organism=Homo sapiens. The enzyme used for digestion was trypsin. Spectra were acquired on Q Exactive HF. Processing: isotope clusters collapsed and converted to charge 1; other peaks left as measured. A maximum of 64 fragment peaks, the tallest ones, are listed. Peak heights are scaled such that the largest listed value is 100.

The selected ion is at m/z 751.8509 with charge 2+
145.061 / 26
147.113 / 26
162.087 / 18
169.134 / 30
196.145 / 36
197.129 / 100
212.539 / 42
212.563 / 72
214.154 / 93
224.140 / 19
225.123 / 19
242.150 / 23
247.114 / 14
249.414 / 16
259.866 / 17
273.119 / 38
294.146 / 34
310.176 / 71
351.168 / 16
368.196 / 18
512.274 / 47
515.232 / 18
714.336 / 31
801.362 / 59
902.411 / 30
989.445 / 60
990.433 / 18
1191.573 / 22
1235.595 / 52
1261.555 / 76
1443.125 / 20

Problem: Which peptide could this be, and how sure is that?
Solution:
* QLSGQSTSSDTTYK 99%

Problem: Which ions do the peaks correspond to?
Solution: y1 (147.113) | y2 (310.176) | y4 (512.274) | y6 (714.336) | y7 (801.362) | y8 (902.411) | y9 (989.445) | y12 (1261.555) | b2 (242.150) | b2-18 (224.140) | b2-17 (225.123) | b4-18 (368.196) | a2 (214.154) | SG internal (145.061) | SGQ internal (273.119)

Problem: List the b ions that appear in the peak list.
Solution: b2.

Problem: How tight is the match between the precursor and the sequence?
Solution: Calculation gives m/z 751.8521, hence an error of -1.6 ppm.

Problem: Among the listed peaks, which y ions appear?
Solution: y1, y2, y4, y6, y7, y8, y9 and y12.

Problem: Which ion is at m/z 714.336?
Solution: m/z 714.336 = y6; the last 6 residues (SDTTYK), charge 1+.